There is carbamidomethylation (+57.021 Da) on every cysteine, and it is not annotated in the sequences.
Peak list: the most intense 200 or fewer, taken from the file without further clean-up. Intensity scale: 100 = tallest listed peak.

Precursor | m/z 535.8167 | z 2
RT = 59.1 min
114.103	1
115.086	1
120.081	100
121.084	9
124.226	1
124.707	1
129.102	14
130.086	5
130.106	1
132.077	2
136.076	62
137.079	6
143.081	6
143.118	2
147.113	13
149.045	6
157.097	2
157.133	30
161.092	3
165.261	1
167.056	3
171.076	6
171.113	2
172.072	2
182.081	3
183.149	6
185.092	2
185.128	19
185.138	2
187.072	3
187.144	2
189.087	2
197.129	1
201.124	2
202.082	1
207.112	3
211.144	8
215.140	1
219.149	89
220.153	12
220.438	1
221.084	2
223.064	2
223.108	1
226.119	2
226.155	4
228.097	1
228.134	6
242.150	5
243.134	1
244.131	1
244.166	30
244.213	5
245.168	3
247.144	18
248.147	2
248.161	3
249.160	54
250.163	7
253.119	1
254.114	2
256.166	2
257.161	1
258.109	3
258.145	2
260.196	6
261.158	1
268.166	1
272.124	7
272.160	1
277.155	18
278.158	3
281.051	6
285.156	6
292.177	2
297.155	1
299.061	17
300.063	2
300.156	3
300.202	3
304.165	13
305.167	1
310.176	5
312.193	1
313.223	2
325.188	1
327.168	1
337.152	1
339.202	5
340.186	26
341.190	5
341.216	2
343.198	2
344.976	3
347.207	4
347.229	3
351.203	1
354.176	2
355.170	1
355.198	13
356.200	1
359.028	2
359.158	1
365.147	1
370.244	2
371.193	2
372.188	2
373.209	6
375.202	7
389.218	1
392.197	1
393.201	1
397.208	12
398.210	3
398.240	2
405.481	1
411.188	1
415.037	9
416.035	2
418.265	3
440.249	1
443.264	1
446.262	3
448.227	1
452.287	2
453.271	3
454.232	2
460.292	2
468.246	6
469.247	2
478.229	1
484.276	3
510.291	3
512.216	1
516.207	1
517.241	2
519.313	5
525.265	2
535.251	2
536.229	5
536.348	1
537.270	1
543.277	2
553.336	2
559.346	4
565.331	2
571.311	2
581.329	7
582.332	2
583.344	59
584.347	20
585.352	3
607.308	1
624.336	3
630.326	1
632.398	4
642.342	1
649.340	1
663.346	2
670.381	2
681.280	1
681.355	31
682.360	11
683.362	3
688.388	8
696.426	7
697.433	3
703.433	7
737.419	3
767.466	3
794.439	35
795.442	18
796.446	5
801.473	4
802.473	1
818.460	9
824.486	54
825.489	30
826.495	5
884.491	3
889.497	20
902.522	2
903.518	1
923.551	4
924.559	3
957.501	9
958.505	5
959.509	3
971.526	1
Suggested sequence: FVGAIPIEPK - firm
PTMs: none; Elemental formula: C52H83N11O13; Calculated monoisotopic mass: 1069.6172 Da; Error: +1.6 ppm; Bond coverage: 8 of 9
Fragment ions:
y1: 147.113
y2: 244.166
y3: 373.209
y5: 583.344
y5(2+): 292.177
y6: 696.426
y7: 767.466
y8: 824.486
y9: 923.551
b2: 247.144
b3: 304.165
b4: 375.202
y1-H2O: 129.102
y1-NH3: 130.086
y2-H2O: 226.155
y3-H2O: 355.198
y5-H2O: 565.331
y9-H2O(2+): 453.271
a2: 219.149
a4: 347.207
internal-VG: 157.097
internal-AI-CO: 157.133
internal-IP-CO: 183.149
internal-AI: 185.128
internal-IP: 211.144
internal-IE-CO: 215.140
internal-VGA: 228.134
internal-GAI: 242.150
internal-IE: 243.134
internal-GAIP: 339.202
internal-PIE: 340.186
internal-VGAI: 341.216
imm(F): 120.081
imm(F)+i: 121.084
y1-H2O+i: 130.106
a2+i: 220.153
y2+i: 245.168
b2+i: 248.147
b3+i: 305.167
internal-PIE+i: 341.190
y3-H2O+i: 356.200
y5+i: 584.347
y5+2i: 585.352
y6+i: 697.433
y8+i: 825.489
y8+2i: 826.495
y9+i: 924.559
Apparently also in the isolation window: LYIGNLSYK/2 at m/z 535.80, with b2 277.155, y2 310.176, y3 397.208, y4 510.291, y5 624.336, y6 681.355, y7 794.439, y8 957.501

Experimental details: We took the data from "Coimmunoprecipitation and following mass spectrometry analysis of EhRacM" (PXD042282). Biological source: Entamoeba histolytica HM-1:IMSS. Sample details: strain: HM-1:IMSS; material: trophozoites; genotype: HA-EhRacM overexpression; treatment: DSP crosslinking; medium: BIS medium; extract: anti-HA co-immunoprecipitation eluate. Protein digestion was performed with trypsin. The mass spectrometer was Orbitrap Fusion Lumos.